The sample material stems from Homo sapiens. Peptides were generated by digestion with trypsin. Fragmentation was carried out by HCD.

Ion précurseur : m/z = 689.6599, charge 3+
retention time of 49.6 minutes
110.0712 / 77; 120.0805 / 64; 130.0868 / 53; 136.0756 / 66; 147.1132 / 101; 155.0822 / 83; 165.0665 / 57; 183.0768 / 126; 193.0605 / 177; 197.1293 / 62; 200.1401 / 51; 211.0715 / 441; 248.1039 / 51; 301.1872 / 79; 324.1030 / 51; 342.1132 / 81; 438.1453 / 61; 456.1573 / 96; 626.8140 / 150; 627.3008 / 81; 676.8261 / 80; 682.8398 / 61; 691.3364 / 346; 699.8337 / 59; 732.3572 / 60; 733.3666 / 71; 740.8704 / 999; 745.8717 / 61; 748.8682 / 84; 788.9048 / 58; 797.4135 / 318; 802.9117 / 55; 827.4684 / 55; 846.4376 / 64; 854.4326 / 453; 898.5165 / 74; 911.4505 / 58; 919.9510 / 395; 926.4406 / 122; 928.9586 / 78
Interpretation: (ac)-EGMNIVEAMERFGSRNGK
Confidence: very likely, 90%
Formula: C85H139N27O29S2 | Calculated monoisotopic mass: 2065.9673 Da | Precursor error: -4.6 ppm | Matched intensity: 65% | Backbone bonds with an ion: 7 of 17 | Protein: Peptidyl-prolyl cis-trans isomerase A (PPIA, P62937) | Protein positions: 134-151 | Organism: Homo sapiens | Observed mass: 2065.958 Da | Order taken from the database: E1-G2, A8-G17
Fragment annotation: 740.87 (y13++), 854.43 (y15++), 211.07 (b2-H2O+), 919.95 (y16++), 691.34 (y12++), 797.41 (y14++), 626.81 (y11++), 147.11 (y1+), 456.16 (b4-H2O+), 342.11 (b3-H2O+), 120.08 (F immonium), 732.36 (y13-NH3++), 788.90 (y14-NH3++), 130.09 (y1-NH3+)